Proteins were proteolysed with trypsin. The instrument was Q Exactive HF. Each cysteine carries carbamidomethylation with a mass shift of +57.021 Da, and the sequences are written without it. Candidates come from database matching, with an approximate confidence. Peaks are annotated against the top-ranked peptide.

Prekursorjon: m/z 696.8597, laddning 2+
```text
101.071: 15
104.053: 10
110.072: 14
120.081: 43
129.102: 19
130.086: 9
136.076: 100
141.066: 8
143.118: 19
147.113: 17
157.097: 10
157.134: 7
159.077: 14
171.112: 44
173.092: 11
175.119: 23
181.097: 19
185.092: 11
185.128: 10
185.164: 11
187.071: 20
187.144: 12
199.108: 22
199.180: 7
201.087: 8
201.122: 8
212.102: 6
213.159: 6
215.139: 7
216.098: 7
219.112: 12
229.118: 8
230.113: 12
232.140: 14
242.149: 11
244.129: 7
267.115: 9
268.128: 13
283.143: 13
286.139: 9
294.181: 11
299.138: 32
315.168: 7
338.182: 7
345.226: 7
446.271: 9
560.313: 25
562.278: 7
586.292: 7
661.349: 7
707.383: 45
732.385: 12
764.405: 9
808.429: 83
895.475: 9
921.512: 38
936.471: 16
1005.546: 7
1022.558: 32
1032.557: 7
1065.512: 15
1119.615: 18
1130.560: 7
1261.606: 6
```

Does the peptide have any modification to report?
The answer is no.

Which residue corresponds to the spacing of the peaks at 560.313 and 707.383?
Gap of 147.070 observed, consistent with residue mass 147.068 for phenylalanine (F).

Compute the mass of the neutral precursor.
With 1.00728 as the proton mass, (m/z − 1.00728) × 2 = 1391.705 Da.

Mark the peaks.
175.119 (y1 +R); 232.140 (y2 +G); 345.226 (y3 +I); 446.271 (y4 +T); 560.313 (y5 +N); 707.383 (y6 +F); 808.429 (y7 +T); 921.512 (y8 +L); 1022.558 (y9 +T); 1119.615 (y10 +P); 187.071 (b2 +AD); 159.077 (a2); 268.128 (internal SPT-H2O); 286.139 (internal SPT); 120.081 (immonium F)

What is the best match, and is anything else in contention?
ADSPTLTFNTIGR (99%)